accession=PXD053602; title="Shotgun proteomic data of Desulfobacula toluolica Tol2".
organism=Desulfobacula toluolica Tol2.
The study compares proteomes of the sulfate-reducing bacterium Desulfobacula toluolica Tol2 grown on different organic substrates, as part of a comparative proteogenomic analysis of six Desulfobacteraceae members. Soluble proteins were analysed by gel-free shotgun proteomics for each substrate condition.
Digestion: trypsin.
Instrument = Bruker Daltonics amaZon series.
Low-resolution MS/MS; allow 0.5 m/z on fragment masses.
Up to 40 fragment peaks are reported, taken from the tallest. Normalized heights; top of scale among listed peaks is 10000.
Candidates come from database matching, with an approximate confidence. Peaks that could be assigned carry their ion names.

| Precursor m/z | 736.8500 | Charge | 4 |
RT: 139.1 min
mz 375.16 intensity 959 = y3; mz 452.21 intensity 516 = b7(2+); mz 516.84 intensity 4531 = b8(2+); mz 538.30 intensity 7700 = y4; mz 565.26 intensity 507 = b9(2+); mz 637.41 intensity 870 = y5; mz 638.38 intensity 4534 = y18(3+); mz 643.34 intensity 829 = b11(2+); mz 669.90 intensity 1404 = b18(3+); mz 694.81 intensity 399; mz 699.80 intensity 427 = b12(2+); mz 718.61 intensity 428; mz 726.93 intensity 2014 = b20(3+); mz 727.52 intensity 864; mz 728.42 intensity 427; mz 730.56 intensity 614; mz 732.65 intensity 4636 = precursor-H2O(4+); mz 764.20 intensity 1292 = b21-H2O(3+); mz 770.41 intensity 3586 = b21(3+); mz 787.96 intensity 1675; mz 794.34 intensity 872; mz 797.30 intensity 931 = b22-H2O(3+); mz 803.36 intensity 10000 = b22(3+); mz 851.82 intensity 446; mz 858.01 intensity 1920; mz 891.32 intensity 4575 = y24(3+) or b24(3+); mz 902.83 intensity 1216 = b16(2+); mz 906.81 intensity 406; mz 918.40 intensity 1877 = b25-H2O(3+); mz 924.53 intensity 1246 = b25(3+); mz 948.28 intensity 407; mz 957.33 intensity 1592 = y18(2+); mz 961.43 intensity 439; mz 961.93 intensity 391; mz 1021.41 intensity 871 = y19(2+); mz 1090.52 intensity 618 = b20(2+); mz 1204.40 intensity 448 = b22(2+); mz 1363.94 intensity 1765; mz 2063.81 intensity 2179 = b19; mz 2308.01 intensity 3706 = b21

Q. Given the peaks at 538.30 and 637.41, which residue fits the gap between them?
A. The residue mass of valine (V) is 99.07, which matches the gap of 99.11.

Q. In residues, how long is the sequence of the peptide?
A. Residues: 26.

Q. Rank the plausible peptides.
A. WSHHEILEPGVLVHVADSGDEVYTVR 0.99